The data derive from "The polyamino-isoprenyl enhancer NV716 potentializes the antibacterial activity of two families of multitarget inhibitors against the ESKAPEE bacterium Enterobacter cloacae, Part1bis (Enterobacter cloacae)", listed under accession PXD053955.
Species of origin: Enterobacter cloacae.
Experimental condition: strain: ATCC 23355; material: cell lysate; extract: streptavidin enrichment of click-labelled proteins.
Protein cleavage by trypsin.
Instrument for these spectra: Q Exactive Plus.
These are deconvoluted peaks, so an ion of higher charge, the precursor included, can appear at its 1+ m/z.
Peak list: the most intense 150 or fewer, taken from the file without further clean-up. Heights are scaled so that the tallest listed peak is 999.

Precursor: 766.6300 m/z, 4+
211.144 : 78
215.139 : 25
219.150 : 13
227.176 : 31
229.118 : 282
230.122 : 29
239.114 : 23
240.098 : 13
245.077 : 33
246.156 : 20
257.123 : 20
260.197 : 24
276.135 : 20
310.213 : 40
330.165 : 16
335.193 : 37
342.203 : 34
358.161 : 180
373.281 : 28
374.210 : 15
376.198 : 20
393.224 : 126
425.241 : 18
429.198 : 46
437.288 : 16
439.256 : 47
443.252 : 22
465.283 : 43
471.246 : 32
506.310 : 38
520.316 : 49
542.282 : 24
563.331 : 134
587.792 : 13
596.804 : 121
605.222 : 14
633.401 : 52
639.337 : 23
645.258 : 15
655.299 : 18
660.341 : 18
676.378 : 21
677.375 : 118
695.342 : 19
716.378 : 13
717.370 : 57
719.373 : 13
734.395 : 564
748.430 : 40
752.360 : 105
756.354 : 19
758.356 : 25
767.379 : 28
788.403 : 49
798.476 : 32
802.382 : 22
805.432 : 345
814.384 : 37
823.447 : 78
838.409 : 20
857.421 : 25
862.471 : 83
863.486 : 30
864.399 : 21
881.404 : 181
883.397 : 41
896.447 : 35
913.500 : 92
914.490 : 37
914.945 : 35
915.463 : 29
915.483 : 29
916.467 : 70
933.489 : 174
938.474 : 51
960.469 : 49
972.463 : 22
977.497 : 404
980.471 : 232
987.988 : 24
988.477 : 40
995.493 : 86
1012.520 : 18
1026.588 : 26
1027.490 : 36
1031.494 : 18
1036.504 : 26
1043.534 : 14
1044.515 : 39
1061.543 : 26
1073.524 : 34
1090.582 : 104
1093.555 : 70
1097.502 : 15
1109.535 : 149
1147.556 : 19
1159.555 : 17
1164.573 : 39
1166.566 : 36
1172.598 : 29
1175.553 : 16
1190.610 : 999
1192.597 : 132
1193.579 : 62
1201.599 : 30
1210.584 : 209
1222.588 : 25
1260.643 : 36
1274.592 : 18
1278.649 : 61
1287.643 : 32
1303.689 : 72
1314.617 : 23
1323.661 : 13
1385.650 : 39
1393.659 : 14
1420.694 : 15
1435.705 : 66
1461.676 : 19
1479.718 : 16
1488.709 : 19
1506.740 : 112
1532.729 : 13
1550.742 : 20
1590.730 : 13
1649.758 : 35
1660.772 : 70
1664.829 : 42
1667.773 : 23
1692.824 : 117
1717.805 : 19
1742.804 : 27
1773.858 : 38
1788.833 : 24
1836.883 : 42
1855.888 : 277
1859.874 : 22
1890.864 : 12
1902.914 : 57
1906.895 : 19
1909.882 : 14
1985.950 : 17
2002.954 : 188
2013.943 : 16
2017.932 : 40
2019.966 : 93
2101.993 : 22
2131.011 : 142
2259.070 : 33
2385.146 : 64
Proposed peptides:
  IDEIATDVDKTPHAWYFQQAGNGIFAR	0.99
Mods: none
Elemental formula: C139H203N37O42
Monoisotopic mass: 3062.4886 Da
Matched intensity: 37%
Cleavages seen: 20 of 26
Protein: Aspartate carbamoyltransferase (pyrB, A0A156XLZ2)
Residues: 270-296
Observed mass: 3062.491 Da
Order not shown by the fragments: I1-D2, T6-D7, D9-T11, P12-H13, A26-R27
Peak labels: y(2) = 246.16 | y(3) = 393.22 | y(4) = 506.31 | y(5) = 563.33 | y(6) = 677.38 | y(7) = 734.40 | y(8) = 805.43 | y(9) = 933.49 | y(10) = 1061.54 | b(2) = 229.12 | b(3) = 358.16 | b(4) = 471.25 | b(5) = 542.28 | b(7) = 758.36 | b(8) = 857.42 | b(11) = 1201.60 | b(13) = 1435.71 | b(14) = 1506.74 | b(15) = 1692.82 | b(16) = 1855.89 | b(17) = 2002.95 | b(18) = 2131.01 | b(19) = 2259.07 | y(3)-17 = 376.20 | y(6)-17 = 660.34 | y(7)-17 = 717.37 | y(8)-17 = 788.40 | y(9)-17 = 916.47 | y(10)-17 = 1044.52 | b(15)-17^2 = 838.41 | a(3) = 330.17 | a(4) = 443.25 | a(15) = 1664.83 | internal QAG = 257.12 | internal DEIA = 429.20 | internal PHAWY = 655.30 | b(2) iso1 = 230.12